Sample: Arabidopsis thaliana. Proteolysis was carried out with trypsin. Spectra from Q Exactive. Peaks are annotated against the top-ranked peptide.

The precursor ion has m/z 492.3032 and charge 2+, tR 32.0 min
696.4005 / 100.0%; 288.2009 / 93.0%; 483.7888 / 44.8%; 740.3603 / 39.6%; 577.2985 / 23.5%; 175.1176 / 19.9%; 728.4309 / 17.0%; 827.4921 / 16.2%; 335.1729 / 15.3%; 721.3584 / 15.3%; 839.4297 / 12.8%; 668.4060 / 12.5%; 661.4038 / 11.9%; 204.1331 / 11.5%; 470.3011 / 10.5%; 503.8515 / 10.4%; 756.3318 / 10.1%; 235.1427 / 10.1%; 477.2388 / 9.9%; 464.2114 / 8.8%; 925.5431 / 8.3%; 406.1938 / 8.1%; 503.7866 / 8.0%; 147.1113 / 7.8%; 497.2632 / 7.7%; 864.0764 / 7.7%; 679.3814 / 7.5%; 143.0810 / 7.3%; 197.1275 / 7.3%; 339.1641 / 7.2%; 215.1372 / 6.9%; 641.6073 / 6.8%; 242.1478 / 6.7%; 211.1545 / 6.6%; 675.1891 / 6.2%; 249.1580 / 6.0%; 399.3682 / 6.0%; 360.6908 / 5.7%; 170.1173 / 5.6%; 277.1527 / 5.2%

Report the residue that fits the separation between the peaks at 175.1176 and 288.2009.
The observed gap, 113.0833, agrees with the residue mass of leucine or isoleucine (L/I), 113.0841.

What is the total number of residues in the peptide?
Peptide length = 8 residues.

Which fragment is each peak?
175.1176 -> y1 | 197.1275 -> int. TI-H2O | 215.1372 -> int. TI | 288.2009 -> y2 | 470.3011 -> b4 | 483.7888 -> p-NH3++ | 497.2632 -> y4-NH3 | 668.4060 -> a6 | 696.4005 -> b6 | 728.4309 -> y6 | 827.4921 -> y7

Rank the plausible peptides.
RVTIPEIR (prob. 95%)
Likely interfering peptide: AAVYLEMGK (2+, m/z 491.26): 143.0810 -> b2 | 147.1113 -> y1 | 204.1331 -> y2 | 242.1478 -> b3 | 335.1729 -> y3 | 464.2114 -> y4 | 577.2985 -> y5 | 740.3603 -> y6 | 839.4297 -> y7